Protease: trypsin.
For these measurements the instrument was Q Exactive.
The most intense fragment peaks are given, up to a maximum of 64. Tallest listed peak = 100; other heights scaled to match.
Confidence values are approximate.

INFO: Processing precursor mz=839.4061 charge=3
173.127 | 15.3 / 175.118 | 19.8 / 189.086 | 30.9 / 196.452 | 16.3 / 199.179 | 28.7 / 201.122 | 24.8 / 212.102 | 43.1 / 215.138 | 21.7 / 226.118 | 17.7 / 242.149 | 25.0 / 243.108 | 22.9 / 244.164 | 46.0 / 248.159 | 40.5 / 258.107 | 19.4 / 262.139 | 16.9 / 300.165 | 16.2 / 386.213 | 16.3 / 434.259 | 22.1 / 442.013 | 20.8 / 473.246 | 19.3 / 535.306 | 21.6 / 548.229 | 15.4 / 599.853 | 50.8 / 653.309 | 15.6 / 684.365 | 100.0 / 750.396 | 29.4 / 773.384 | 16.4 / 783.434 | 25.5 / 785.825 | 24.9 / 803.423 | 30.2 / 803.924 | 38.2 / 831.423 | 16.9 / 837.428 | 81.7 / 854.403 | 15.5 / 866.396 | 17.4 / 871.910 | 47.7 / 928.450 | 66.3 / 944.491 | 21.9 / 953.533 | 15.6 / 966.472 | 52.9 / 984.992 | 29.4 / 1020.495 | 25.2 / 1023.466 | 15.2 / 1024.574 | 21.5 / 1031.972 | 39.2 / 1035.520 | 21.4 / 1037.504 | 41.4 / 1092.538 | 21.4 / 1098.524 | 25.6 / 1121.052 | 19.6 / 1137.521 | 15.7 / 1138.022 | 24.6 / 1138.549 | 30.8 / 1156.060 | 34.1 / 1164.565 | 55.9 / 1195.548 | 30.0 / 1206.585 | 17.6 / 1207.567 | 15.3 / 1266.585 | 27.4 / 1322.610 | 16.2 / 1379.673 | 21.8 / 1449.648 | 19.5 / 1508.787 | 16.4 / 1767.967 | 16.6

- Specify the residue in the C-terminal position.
  Residue: lysine (K).

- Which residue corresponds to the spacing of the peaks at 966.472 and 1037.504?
  Difference 71.032, in line with alanine (A) (residue mass 71.037).

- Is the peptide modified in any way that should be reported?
  None to report.

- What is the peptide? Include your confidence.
  STSGNTILGRDEFTAESSQTSVTK (0.99)

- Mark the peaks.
  173.127  VT-CO internal
189.086  b(2)
201.122  VT internal
215.138  TI internal
248.159  y(2)
258.107  b(3)-H2O
434.259  y(4)
535.306  y(5)
548.229  b(6)
750.396  y(7)
803.423  a(9)
831.423  b(9)
837.428  y(8)
871.910  y(16)++
928.450  y(17)++
966.472  y(9)
984.992  y(18)++
1035.520  y(19)++
1037.504  y(10)
1092.538  y(20)++
1121.052  y(21)++
1138.549  y(11)
1156.060  y(22)-NH3++
1164.565  y(22)++
1206.585  y(23)-NH3++

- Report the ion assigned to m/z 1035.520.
  The m/z 1035.520 peak is y(19)++, meaning the last 19 residues (TILGRDEFTAESSQTSVTK), charge 2+.